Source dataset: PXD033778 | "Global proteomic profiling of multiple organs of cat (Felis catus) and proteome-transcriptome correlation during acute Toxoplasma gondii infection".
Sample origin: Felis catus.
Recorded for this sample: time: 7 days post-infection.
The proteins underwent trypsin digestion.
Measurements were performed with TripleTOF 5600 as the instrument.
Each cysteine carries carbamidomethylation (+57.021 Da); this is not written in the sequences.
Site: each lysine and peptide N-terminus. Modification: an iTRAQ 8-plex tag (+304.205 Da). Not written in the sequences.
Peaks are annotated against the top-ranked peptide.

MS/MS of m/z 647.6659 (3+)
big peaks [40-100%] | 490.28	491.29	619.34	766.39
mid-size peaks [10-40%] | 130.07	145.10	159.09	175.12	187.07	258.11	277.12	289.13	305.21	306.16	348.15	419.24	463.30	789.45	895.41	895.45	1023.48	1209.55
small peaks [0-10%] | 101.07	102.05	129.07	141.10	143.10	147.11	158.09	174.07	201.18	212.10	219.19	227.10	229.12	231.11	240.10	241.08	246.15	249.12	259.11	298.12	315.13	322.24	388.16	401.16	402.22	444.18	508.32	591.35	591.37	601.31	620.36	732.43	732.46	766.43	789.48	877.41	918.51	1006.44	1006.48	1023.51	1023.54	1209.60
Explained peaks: 175.12 = y1 +R; 306.16 = y2 +M; 419.24 = y3 +L; 490.28 = y4 +A; 766.39 = y6 +FE; 895.45 = y7 +E; 1023.48 = y8 +Q; 1209.55 = y10 +GE; 491.29 = b1 +W; 619.34 = b2 +Q; 732.43 = b3 +I; 789.45 = b4 +G; 918.51 = b5 +E; 158.09 = y1-NH3; 289.13 = y2-NH3; 402.22 = y3-NH3; 601.31 = y5-H2O; 877.41 = y7-H2O; 1006.48 = y8-NH3; 463.30 = a1; 591.35 = a2; 187.07 = int GE; 240.10 = int EQ-H2O; 249.12 = int EF-CO; 258.11 = int EQ; 259.11 = int EF-H2O; 277.12 = int EF; 315.13 = int GEQ; 348.15 = int FEA; 101.07 = imm(Q); 102.05 = imm(E); 159.09 = imm(W); 305.21 = whole tag
Leading candidate: WQIGEQEFEALMR [99%]
Modifications: only the fixed ones
Formula: C80[13C]7H133N22[15N]O25S
Calculated mass: 1939.9769 Da
Intensity explained: 72%
Bond coverage: 11 of 12
Source protein: Class II aldolase/adducin N-terminal domain-containing protein (ADD1, A0ABI7ZVS1)
Position in protein: 370-382
Precursor neutral mass: 1939.976 Da
Stretches of unproven order: F8-E9